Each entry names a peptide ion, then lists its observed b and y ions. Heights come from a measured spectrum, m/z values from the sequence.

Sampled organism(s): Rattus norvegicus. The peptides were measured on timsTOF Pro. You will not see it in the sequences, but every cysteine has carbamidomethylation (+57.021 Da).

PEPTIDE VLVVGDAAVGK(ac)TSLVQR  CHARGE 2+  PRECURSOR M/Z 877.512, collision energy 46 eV
1) m/z: 213.160 | I: 26 (b2+)
2) m/z: 303.178 | I: 33 (y2+)
3) m/z: 312.228 | I: 52 (b3+)
4) m/z: 402.246 | I: 42 (y3+)
5) m/z: 411.297 | I: 25 (b4+)
6) m/z: 468.318 | I: 25 (b5+)
7) m/z: 515.330 | I: 19 (y4+)
8) m/z: 583.345 | I: 22 (b6+)
9) m/z: 602.362 | I: 28 (y5+)
10) m/z: 654.382 | I: 46 (b7+)
11) m/z: 703.410 | I: 100 (y6+)
12) m/z: 725.419 | I: 42 (b8+)
13) m/z: 824.488 | I: 75 (b9+)
14) m/z: 873.515 | I: 27 (y7+)
15) m/z: 881.509 | I: 29 (b10+)
16) m/z: 930.537 | I: 17 (y8+)
17) m/z: 1029.605 | I: 21 (y9+)
18) m/z: 1100.642 | I: 20 (y10+)
19) m/z: 1152.662 | I: 17 (b12+)
20) m/z: 1171.679 | I: 27 (y11+)
21) m/z: 1286.706 | I: 28 (y12+)
22) m/z: 1343.728 | I: 21 (y13+)
23) m/z: 1442.796 | I: 25 (y14+)
24) m/z: 1541.865 | I: 25 (y15+)

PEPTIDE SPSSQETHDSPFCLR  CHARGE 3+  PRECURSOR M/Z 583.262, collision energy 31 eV
1) m/z: 272.124 | I: 53 (b3+)
2) m/z: 359.156 | I: 100 (b4+)
3) m/z: 390.197 | I: 97 (y6++)
4) m/z: 487.215 | I: 85 (b5+)
5) m/z: 516.240 | I: 67 (y8++)
6) m/z: 528.715 | I: 76 (b10++)
7) m/z: 566.764 | I: 72 (y9++)
8) m/z: 577.241 | I: 85 (b11++)
9) m/z: 595.302 | I: 77 (y4+)
10) m/z: 631.285 | I: 26 (y10++)
11) m/z: 692.355 | I: 77 (y5+)
12) m/z: 695.314 | I: 81 (y11++)
13) m/z: 738.830 | I: 82 (y12++)
14) m/z: 779.387 | I: 93 (y6+)
15) m/z: 782.346 | I: 66 (y13++)
16) m/z: 830.873 | I: 68 (y14++)
17) m/z: 894.414 | I: 60 (y7+)
18) m/z: 1031.473 | I: 57 (y8+)
19) m/z: 1132.520 | I: 26 (y9+)

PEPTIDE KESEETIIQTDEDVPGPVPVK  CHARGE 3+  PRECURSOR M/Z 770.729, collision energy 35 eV
1) m/z: 302.135 | I: 7 (b5++)
2) m/z: 343.234 | I: 7 (y3+)
3) m/z: 347.218 | I: 40 (y7++)
4) m/z: 465.743 | I: 39 (b8++)
5) m/z: 474.219 | I: 48 (b4+)
6) m/z: 529.772 | I: 47 (b9++)
7) m/z: 539.355 | I: 12 (y5+)
8) m/z: 596.377 | I: 51 (y6+)
9) m/z: 603.262 | I: 18 (b5+)
10) m/z: 626.825 | I: 54 (y12++)
11) m/z: 637.809 | I: 6 (b11++)
12) m/z: 690.854 | I: 37 (y13++)
13) m/z: 693.429 | I: 100 (y7+)
14) m/z: 702.330 | I: 31 (b12++)
15) m/z: 704.310 | I: 78 (b6+)
16) m/z: 759.844 | I: 60 (b13++)
17) m/z: 792.498 | I: 44 (y8+)
18) m/z: 803.938 | I: 42 (y15++)
19) m/z: 817.394 | I: 52 (b7+)
20) m/z: 907.525 | I: 33 (y9+)
21) m/z: 930.478 | I: 86 (b8+)
22) m/z: 1036.567 | I: 27 (y10+)
23) m/z: 1058.536 | I: 32 (b9+)
24) m/z: 1151.594 | I: 32 (y11+)
25) m/z: 1159.584 | I: 36 (b10+)
26) m/z: 1252.642 | I: 13 (y12+)
27) m/z: 1274.611 | I: 7 (b11+)
28) m/z: 1380.701 | I: 13 (y13+)
29) m/z: 1518.681 | I: 7 (b13+)
30) m/z: 1617.749 | I: 31 (b14+)

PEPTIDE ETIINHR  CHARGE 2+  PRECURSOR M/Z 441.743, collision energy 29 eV
1) m/z: 231.098 | I: 6 (b2+)
2) m/z: 312.178 | I: 16 (y2+)
3) m/z: 344.182 | I: 5 (b3+)
4) m/z: 426.221 | I: 71 (y3+)
5) m/z: 457.266 | I: 5 (b4+)
6) m/z: 539.305 | I: 100 (y4+)
7) m/z: 571.309 | I: 3 (b5+)
8) m/z: 652.389 | I: 65 (y5+)
9) m/z: 708.367 | I: 3 (b6+)
10) m/z: 753.437 | I: 16 (y6+)

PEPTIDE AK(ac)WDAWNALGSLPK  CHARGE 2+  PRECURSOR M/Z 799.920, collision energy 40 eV
1) m/z: 242.150 | I: 100 (b2+)
2) m/z: 244.166 | I: 28 (y2+)
3) m/z: 357.250 | I: 20 (y3+)
4) m/z: 428.229 | I: 33 (b3+)
5) m/z: 444.282 | I: 27 (y4+)
6) m/z: 501.303 | I: 67 (y5+)
7) m/z: 543.256 | I: 53 (b4+)
8) m/z: 614.293 | I: 85 (b5+)
9) m/z: 614.387 | I: 53 (y6+)
10) m/z: 685.424 | I: 55 (y7+)
11) m/z: 799.467 | I: 99 (y8+)
12) m/z: 800.373 | I: 48 (b6+)
13) m/z: 914.416 | I: 11 (b7+)
14) m/z: 985.453 | I: 20 (b8+)
15) m/z: 985.547 | I: 94 (y9+)
16) m/z: 1056.584 | I: 38 (y10+)
17) m/z: 1098.537 | I: 15 (b9+)
18) m/z: 1155.558 | I: 12 (b10+)
19) m/z: 1171.611 | I: 62 (y11+)
20) m/z: 1242.590 | I: 5 (b11+)
21) m/z: 1355.674 | I: 18 (b12+)
22) m/z: 1357.690 | I: 40 (y12+)

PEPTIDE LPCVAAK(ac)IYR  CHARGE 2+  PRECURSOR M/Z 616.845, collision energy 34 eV
1) m/z: 338.182 | I: 40 (y2+)
2) m/z: 371.175 | I: 61 (b3+)
3) m/z: 451.266 | I: 23 (y3+)
4) m/z: 470.243 | I: 29 (b4+)
5) m/z: 541.280 | I: 31 (b5+)
6) m/z: 612.317 | I: 23 (b6+)
7) m/z: 621.372 | I: 15 (y4+)
8) m/z: 692.409 | I: 30 (y5+)
9) m/z: 763.446 | I: 100 (y6+)
10) m/z: 782.423 | I: 30 (b7+)
11) m/z: 862.515 | I: 35 (y7+)
12) m/z: 1022.545 | I: 34 (y8+)
13) m/z: 1119.598 | I: 22 (y9+)

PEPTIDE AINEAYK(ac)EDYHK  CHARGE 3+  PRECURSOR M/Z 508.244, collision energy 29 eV
1) m/z: 284.172 | I: 33 (y2+)
2) m/z: 299.171 | I: 40 (b3+)
3) m/z: 346.156 | I: 85 (y5++)
4) m/z: 431.209 | I: 53 (y6++)
5) m/z: 447.235 | I: 43 (y3+)
6) m/z: 481.235 | I: 47 (b8++)
7) m/z: 512.740 | I: 57 (y7++)
8) m/z: 548.259 | I: 83 (y8++)
9) m/z: 562.262 | I: 47 (y4+)
10) m/z: 612.780 | I: 60 (y9++)
11) m/z: 662.314 | I: 49 (b6+)
12) m/z: 669.802 | I: 100 (y10++)
13) m/z: 691.305 | I: 98 (y5+)
14) m/z: 861.410 | I: 53 (y6+)
15) m/z: 1024.473 | I: 22 (y7+)
16) m/z: 1095.510 | I: 28 (y8+)
17) m/z: 1224.553 | I: 51 (y9+)

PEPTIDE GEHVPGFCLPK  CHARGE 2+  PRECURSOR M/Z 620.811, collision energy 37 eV
1) m/z: 324.130 | I: 91 (b3+)
2) m/z: 357.250 | I: 51 (y3+)
3) m/z: 423.199 | I: 100 (b4+)
4) m/z: 517.280 | I: 73 (y4+)
5) m/z: 724.341 | I: 29 (b7+)
6) m/z: 818.423 | I: 76 (y7+)
7) m/z: 917.491 | I: 52 (y8+)

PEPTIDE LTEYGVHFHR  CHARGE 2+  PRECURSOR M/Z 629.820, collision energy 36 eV
1) m/z: 459.246 | I: 63 (y3+)
2) m/z: 596.305 | I: 100 (y4+)
3) m/z: 663.335 | I: 93 (b6+)
4) m/z: 752.395 | I: 87 (y6+)
5) m/z: 915.458 | I: 12 (y7+)
6) m/z: 1044.501 | I: 61 (y8+)
7) m/z: 1084.521 | I: 47 (b9+)
8) m/z: 1145.549 | I: 54 (y9+)

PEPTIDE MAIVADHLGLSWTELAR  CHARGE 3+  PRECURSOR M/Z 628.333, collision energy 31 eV
1) m/z: 316.169 | I: 46 (b3+)
2) m/z: 488.283 | I: 10 (y4+)
3) m/z: 573.319 | I: 42 (y10++)
4) m/z: 589.330 | I: 31 (y5+)
5) m/z: 641.849 | I: 44 (y11++)
6) m/z: 699.362 | I: 76 (y12++)
7) m/z: 734.881 | I: 29 (y13++)
8) m/z: 738.360 | I: 32 (b7+)
9) m/z: 775.410 | I: 55 (y6+)
10) m/z: 784.415 | I: 47 (y14++)
11) m/z: 819.421 | I: 26 (b15++)
12) m/z: 840.957 | I: 100 (y15++)
13) m/z: 851.444 | I: 28 (b8+)
14) m/z: 862.442 | I: 21 (y7+)
15) m/z: 876.476 | I: 39 (y16++)
16) m/z: 908.466 | I: 19 (b9+)
17) m/z: 975.526 | I: 25 (y8+)
18) m/z: 1021.550 | I: 33 (b10+)
19) m/z: 1032.547 | I: 13 (y9+)
20) m/z: 1108.582 | I: 19 (b11+)

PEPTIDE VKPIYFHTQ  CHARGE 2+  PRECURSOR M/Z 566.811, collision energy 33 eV
1) m/z: 228.171 | I: 31 (b2+)
2) m/z: 385.183 | I: 77 (y3+)
3) m/z: 532.251 | I: 26 (y4+)
4) m/z: 695.315 | I: 92 (y5+)
5) m/z: 748.439 | I: 33 (b6+)
6) m/z: 808.399 | I: 21 (y6+)
7) m/z: 905.452 | I: 100 (y7+)